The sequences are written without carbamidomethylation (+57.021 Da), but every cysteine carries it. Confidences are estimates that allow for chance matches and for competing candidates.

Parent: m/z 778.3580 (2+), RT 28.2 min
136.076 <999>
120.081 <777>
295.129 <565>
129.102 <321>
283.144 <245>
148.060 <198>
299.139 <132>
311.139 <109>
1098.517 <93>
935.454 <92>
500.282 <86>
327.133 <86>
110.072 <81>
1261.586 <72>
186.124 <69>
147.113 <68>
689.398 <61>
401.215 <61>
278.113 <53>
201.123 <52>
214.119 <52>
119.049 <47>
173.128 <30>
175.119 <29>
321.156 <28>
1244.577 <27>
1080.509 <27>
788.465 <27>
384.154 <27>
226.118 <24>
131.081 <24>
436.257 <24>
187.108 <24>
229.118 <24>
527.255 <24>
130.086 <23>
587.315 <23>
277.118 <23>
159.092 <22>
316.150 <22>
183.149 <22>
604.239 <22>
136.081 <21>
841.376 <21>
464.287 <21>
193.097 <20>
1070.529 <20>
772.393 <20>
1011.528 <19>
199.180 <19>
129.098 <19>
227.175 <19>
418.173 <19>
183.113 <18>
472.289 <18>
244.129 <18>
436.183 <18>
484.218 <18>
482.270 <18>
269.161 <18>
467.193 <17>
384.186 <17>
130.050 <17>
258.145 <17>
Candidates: {"GTKNVSAGGYYYFE": "almost certain, 99%"}
Modified residues: none
Molecular formula: C72H98N16O23
Calculated mass: 1554.6991 Da
Mass error: +1.5 ppm
Intensity explained: 76%
Backbone bonds with an ion: 8 of 13
Source protein: Peptidase, M56 family (RIL182_03227, C7G782)
Species: Roseburia intestinalis
Neutral mass: 1554.701 Da
Order not fixed by the main ion series: G1-N4, A7-G9
Fragment matches:
| m/z | ion |
|---|---|
| 148.060 | y1 |
| 295.129 | y2 |
| 401.215 | b4 |
| 500.282 | b5 |
| 587.315 | b6 |
| 772.393 | b9 |
| 935.454 | b10 |
| 1098.517 | b11 |
| 1261.586 | b12 |
| 130.050 | y1-H2O |
| 277.118 | y2-H2O |
| 269.161 | b3-H2O |
| 384.186 | b4-NH3 |
| 482.270 | b5-H2O |
| 1080.509 | b11-H2O |
| 131.081 | a2 |
| 472.289 | a5 |
| 1070.529 | a11 |
| 186.124 | int(NV-CO) |
| 187.108 | int(VS) |
| 214.119 | int(NV) |
| 258.145 | int(VSA) |
| 278.113 | int(GGY) |
| 283.144 | int(YF-CO) |
| 299.139 | int(YY-CO) |
| 311.139 | int(YF) |
| 327.133 | int(YY) |
| 384.154 | int(GYY) |
| 120.081 | Imm-F |
| 136.076 | Imm-Y |

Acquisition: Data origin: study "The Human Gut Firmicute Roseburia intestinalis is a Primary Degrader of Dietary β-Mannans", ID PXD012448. Origin (species): Roseburia intestinalis L1-82. The sample: strain: L1-82; genome: PRJNA30005; medium: YCFA with 0.5% acetylated galactoglucomannan; time: mid-exponential phase. The digest was prepared with trypsin. Which instrument and fragmentation? Q Exactive and HCD.